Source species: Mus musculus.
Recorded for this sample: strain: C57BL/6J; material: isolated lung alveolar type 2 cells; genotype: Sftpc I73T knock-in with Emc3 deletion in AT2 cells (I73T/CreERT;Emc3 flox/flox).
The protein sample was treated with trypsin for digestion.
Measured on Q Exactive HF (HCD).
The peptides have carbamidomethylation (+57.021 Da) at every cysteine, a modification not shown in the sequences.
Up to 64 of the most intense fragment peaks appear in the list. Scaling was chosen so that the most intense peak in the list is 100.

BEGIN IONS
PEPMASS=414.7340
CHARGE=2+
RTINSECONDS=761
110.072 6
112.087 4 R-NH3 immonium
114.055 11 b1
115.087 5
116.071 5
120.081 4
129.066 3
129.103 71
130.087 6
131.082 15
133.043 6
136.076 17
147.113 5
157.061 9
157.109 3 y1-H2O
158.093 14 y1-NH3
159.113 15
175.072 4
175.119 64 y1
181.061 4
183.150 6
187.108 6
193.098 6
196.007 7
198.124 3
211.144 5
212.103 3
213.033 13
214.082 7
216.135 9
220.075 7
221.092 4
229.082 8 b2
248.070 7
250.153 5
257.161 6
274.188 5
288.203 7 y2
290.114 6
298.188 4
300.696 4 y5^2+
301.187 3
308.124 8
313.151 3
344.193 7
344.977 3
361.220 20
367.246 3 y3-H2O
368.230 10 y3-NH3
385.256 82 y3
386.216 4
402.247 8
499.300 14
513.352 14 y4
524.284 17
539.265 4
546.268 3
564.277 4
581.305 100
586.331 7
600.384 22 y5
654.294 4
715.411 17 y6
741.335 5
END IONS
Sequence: [Acetyl]-ADSKPLR
Chance of being right: 0.99
Mods: acetylation on the N-terminus; Formula: C35H61N11O12; Theoretical neutral mass: 827.4501 Da; Explained intensity: 35%; Protein match: Cysteine sulfinic acid decarboxylase (Csad, Q9DBE0); Protein positions: 2-8
Likely also present: SCGYSVR [z=2] - 248.070 = b2, 274.188 = y2, 361.220 = y3, 524.284 = y4, 581.305 = y5, 741.335 = y6